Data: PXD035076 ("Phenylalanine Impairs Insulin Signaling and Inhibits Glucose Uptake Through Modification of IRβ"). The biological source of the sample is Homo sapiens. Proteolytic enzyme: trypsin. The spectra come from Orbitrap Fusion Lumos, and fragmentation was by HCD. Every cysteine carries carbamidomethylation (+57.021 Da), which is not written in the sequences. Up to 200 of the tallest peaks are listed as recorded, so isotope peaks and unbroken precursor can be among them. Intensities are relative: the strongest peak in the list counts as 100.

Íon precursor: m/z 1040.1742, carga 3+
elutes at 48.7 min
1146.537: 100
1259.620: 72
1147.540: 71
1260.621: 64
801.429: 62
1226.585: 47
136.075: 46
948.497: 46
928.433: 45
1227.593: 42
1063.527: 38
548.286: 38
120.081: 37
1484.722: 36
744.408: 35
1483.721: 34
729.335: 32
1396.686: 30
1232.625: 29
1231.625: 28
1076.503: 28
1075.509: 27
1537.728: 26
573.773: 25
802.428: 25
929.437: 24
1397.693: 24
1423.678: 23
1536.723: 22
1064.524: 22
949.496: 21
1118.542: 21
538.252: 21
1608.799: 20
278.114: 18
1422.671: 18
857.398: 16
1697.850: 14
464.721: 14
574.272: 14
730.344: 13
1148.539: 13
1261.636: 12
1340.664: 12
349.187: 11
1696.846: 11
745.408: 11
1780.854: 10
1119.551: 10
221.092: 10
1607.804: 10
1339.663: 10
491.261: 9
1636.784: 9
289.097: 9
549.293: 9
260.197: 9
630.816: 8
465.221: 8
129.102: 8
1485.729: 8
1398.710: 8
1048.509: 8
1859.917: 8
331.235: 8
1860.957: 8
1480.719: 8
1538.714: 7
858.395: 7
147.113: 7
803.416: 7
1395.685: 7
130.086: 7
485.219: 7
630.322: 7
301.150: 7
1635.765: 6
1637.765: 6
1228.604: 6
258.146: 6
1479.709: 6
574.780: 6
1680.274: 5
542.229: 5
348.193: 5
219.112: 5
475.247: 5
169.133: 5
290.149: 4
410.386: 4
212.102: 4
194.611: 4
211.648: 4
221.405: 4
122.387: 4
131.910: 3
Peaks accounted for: 147.113: y1; 260.197: y2; 331.235: y3; 491.261: y4; 548.286: y5; 744.408: y7; 801.429: y8; 948.497: y9; 1063.527: y10; 1226.585: y11; 1339.663: y12; 1396.686: y13; 1483.721: y14; 1696.846: y17; 1859.917: y18; 729.335: b5; 857.398: b6; 928.433: b7; 464.721: b7++; 1075.509: b8; 538.252: b8++; 1146.537: b9; 573.773: b9++; 1259.620: b10; 630.322: b10++; 1422.671: b11; 1479.709: b12; 1536.723: b13; 129.102: y1-H2O; 130.086: y1-NH3; 1118.542: a9; 1231.625: a10; 219.112: AF internal; 221.092: YG internal; 258.146: SGL internal; 278.114: YGG internal; 289.097: GCA internal; 290.149: AFA internal; 301.150: GGVS internal; 348.193: AIY internal; 485.219: PVGCA internal; 120.081: immonium F; 136.075: immonium Y; 465.221: b7++ isotope; 549.293: y5 isotope; 574.272: b9++ isotope; 730.344: b5 isotope; 745.408: y7 isotope; 802.428: y8 isotope; 858.395: b6 isotope; 929.437: b7 isotope; 949.496: y9 isotope; 1064.524: y10 isotope; 1119.551: a9 isotope; 1147.540: b9 isotope; 1148.539: b9 2nd isotope; 1227.593: y11 isotope; 1228.604: y11 2nd isotope; 1232.625: a10 isotope; 1260.621: b10 isotope; 1340.664: y12 isotope; 1397.693: y13 isotope; 1423.678: b11 isotope; 1480.719: b12 isotope; 1484.722: y14 isotope; 1485.729: y14 2nd isotope; 1537.728: b13 isotope; 1697.850: y17 isotope
What it could be:
#1 RFFYDQAFAIYGGVSGLYDFGPVGCALK (0.99)
Modified residues: only the fixed ones | Formula: C148H208N34O39S | Theoretical neutral mass: 3117.5059 Da | Mass error: -1.6 ppm | Share of listed intensity explained: 88% | Bond coverage: 22 of 27 | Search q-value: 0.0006 | Protein: Glycine--tRNA ligase (GARS1, P41250) | Observed mass: 3117.501 Da | Order not fixed by the main ion series: R1-D5, P22-V23